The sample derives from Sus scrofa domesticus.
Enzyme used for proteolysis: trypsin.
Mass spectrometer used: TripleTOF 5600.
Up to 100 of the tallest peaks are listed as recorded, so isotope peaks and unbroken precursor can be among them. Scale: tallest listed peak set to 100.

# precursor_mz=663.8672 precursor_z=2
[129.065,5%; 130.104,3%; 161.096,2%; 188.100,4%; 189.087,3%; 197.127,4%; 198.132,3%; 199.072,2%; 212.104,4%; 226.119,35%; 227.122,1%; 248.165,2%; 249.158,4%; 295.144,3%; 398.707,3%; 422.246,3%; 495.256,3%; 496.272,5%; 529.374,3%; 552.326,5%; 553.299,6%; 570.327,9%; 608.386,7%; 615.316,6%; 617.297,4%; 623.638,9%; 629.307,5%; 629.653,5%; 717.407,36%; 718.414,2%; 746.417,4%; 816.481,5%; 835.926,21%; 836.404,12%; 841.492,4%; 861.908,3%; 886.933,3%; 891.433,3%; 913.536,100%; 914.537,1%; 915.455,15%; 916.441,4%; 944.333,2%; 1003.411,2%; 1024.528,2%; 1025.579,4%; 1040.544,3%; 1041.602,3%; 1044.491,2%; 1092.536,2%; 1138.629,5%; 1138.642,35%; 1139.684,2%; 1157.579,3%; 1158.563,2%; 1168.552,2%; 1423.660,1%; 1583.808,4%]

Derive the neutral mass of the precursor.
A neutral mass of 1325.720 Da follows from (m/z − 1.00728) × 2.

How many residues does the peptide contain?
The peptide has 13 residues.

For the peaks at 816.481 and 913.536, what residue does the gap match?
gap=97.055; residue=proline (P); residue mass=97.053

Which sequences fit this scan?
TSPQPVPTGTITK
ID confidence: 99%

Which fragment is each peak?
b2 (189.087), int. PV (197.127), int. PQ (226.119), int. PQ isotope (227.122), y2 (248.165), int. PVPTGT (553.299), y7 (717.407), y7 isotope (718.414), y8 (816.481), y9 (913.536), y9 isotope (914.537), y10 (1041.602), y11 (1138.642)

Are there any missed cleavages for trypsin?
The peptide contains none.

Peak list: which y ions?
y2, y7, y8, y9, y10 and y11.

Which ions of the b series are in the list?
b2.

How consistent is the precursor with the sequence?
The calculated m/z is 663.8668, so the error is +0.6 ppm.